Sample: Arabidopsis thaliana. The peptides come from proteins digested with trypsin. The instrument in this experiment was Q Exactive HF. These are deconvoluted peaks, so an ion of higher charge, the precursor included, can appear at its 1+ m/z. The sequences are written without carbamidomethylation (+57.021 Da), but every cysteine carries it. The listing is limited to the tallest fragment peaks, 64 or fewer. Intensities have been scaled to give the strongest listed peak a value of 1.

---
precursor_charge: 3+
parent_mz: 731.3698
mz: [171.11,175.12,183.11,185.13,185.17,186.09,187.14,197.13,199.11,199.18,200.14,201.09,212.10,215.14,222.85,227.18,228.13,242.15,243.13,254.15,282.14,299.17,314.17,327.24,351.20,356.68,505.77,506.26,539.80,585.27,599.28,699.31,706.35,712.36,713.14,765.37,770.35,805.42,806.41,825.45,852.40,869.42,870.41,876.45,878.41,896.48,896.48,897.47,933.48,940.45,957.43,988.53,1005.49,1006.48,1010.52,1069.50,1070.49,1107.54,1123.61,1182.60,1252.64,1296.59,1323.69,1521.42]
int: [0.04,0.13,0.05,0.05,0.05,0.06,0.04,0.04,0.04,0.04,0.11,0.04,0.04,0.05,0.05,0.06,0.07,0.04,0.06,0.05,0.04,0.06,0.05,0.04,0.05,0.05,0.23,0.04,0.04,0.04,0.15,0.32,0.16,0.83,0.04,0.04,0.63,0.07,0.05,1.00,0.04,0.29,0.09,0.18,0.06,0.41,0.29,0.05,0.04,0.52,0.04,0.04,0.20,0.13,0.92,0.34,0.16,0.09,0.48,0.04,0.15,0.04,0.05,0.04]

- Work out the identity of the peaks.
  y(3) (351.20); y(5) (585.27); y(6) (699.31); y(7) (770.35); y(8) (869.42); y(9) (940.45); y(10) (1069.50); y(11) (1182.60); b(5) (599.28); b(6) (712.36); b(6)^2 (356.68); b(7) (825.45); b(8) (896.48); b(9) (1010.52); b(9)^2 (505.77); b(10) (1123.61); b(11) (1252.64); b(12) (1323.69); y(7)-64 (706.35); y(8)-64 (805.42); y(8)-17 (852.40); y(10)-64 (1005.49); internal AV (171.11); internal IA (185.13); internal AN (186.09); internal II-28 (199.18); internal NI-28 (200.14); internal EA (201.09); internal EI-28 (215.14); internal II (227.18); internal NI (228.13); internal AVA (242.15); internal EI (243.13); internal IAN (299.17)

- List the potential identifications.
  1. REPSEIIANIEAVANSM[Oxidation]GFK - 99%

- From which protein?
  CBL-interacting serine/threonine-protein kinase 24 (CIPK24, Q9LDI3), residues 345 to 364 (not unique: other genes encoding it, 2).

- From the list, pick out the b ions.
  b5, b6, b7, b8, b9, b10, b11 and b12.

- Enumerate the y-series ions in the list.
  y3, y5, y6, y7, y8, y9, y10 and y11.